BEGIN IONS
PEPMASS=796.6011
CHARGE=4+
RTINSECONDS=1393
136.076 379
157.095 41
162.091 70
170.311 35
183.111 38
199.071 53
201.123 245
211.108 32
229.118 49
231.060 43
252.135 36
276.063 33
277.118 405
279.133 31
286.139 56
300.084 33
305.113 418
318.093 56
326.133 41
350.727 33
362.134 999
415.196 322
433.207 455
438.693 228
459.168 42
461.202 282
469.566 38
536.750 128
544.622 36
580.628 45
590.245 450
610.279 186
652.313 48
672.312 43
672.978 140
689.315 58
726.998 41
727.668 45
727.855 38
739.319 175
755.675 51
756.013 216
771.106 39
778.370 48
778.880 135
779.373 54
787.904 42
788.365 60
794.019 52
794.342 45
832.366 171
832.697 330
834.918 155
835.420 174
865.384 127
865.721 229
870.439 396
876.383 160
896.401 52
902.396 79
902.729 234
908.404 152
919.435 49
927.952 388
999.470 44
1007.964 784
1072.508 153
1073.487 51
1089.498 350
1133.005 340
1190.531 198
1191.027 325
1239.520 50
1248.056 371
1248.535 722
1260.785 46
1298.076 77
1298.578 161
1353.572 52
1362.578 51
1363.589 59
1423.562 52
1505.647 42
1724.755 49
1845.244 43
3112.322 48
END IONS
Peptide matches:
- [Delta:H(2)C(2)]-YDGVEVDDSYC[Carbamidomethyl]DALTRPEPVHEFC[Carbamidomethyl]AGR [90%]
PTMs: an acetaldehyde adduct on the N-terminus, carbamidomethylation on C11 and carbamidomethylation on C24
Matched intensity: 76%
Backbone bonds with an ion: 19 of 26
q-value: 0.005
Protein: ADAMTS-like protein 2 (Adamtsl2, Q7TSK7)
Protein positions: 600-626
Order not fixed by the main ion series: Y1-D2, P17-E18, P19-V20, F23-R27
Peak identities: immonium Y at 136.076 | internal GV at 157.095 | a1 at 162.091 | internal VE-CO at 201.123 | internal VE-H2O at 211.108 | internal VE at 229.118 | internal DD at 231.060 | internal C[Carbamidomethyl]D at 276.063 | a2 at 277.118 | internal GVE at 286.139 | internal DDS-H2O at 300.084 | b2 at 305.113 | internal DDS at 318.093 | b3 at 362.134 | a4 at 433.207 | y7++ at 438.693 | b4 at 461.202 | y9++ at 536.750 | y15+++ at 580.628 | b5 at 590.245 | y5 at 610.279 | y17+++ at 672.312 | b6 at 689.315 | y12++ at 727.855 | y6 at 739.319 | y19+++ at 755.675 | y13++ at 778.370 | y20+++ at 794.019 | y21+++ at 832.366 | y21+++ isotope at 832.697 | y14++ at 834.918 | y14++ isotope at 835.420 | y22+++ at 865.384 | y22+++ isotope at 865.721 | y15++ at 870.439 | y7 at 876.383 | y23+++ at 908.404 | y16-NH3++ at 919.435 | y16++ at 927.952 | y17++ at 1007.964 | y9 at 1072.508 | y18++ at 1089.498 | y19++ at 1133.005 | y20++ at 1190.531 | y20++ isotope at 1191.027 | y21-NH3++ at 1239.520 | y21++ at 1248.056 | y11 at 1298.578 | y23-NH3++ at 1353.572

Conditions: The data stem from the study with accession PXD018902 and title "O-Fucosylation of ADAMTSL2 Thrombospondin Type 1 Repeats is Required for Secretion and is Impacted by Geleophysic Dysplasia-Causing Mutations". Sample from Mus musculus. Recorded for this sample: strain: HEK293T (expression host); material: purified recombinant ADAMTSL2-Myc-6xHis protein. Digestion: trypsin. Fragment spectra were generated by HCD and measured on Q Exactive.